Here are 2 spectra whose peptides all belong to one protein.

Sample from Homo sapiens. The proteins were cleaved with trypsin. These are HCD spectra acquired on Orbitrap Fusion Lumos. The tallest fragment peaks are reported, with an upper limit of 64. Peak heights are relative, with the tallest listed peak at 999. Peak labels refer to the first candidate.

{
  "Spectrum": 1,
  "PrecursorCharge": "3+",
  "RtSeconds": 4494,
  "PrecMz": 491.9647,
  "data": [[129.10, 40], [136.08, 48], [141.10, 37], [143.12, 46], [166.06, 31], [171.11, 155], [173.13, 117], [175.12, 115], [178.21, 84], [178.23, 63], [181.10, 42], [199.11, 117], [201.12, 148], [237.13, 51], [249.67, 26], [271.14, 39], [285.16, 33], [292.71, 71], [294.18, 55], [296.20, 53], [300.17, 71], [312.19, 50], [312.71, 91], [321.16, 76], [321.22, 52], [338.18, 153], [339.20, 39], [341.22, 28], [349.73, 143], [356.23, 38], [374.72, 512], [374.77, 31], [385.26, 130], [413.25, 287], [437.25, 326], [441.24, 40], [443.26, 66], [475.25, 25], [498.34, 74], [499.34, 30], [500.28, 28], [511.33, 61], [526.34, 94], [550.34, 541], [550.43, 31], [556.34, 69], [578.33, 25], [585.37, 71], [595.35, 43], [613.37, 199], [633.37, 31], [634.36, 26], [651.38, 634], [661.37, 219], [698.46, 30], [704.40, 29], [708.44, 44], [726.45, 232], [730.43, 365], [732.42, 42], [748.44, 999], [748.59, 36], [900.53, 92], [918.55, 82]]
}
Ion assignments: 175.12 [y1], 338.18 [y2], 437.25 [y3], 550.34 [y4], 651.38 [y5], 748.44 [y6], 374.72 [y6 2+], 918.55 [y8], 201.12 [b2], 556.34 [b4], 613.37 [b5], 726.45 [b6], 321.16 [y2-NH3], 633.37 [y5-H2O], 730.43 [y6-H2O], 900.53 [y8-H2O], 296.20 [b3-H2O], 595.35 [b5-H2O], 708.44 [b6-H2O], 173.13 [a2], 585.37 [a5], 698.46 [a6], 143.12 [GI-CO internal], 171.11 [GI internal], 181.10 [PT-H2O internal], 199.11 [PT internal], 294.18 [IPT-H2O internal], 300.17 [K(gg)G internal], 312.19 [IPT internal], 356.23 [LK(gg) internal], 413.25 [LK(gg)G internal], 443.26 [SLK(gg) internal], 500.28 [SLK(gg)G internal], 526.34 [LK(gg)GI internal], 136.08 [imm. Y]
Peptide: LSLK(gg)GIPTLVYR (confident, 99%)

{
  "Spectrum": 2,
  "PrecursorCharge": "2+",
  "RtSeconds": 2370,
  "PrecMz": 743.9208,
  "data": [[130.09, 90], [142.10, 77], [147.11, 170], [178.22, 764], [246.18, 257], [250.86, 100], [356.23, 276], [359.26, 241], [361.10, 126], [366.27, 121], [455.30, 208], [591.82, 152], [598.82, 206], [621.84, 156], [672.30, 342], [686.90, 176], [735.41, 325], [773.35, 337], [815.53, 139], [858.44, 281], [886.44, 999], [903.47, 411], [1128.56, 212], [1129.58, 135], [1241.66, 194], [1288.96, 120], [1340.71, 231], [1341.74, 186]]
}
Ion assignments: 147.11 [y1], 246.18 [y2], 359.26 [y3], 815.53 [y6], 672.30 [b7], 773.35 [b8], 886.44 [b9], 1128.56 [b10], 1241.66 [b11], 130.09 [y1-NH3], 858.44 [a9], 735.41 [p-NH3 2+], 356.23 [IK(gg) internal], 455.30 [K(gg)LV internal]
Peptide: RGGTNADTIK(gg)LVK (confident, 99%)

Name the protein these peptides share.
E3 ubiquitin-protein ligase RNF213 (RNF213, Q63HN8).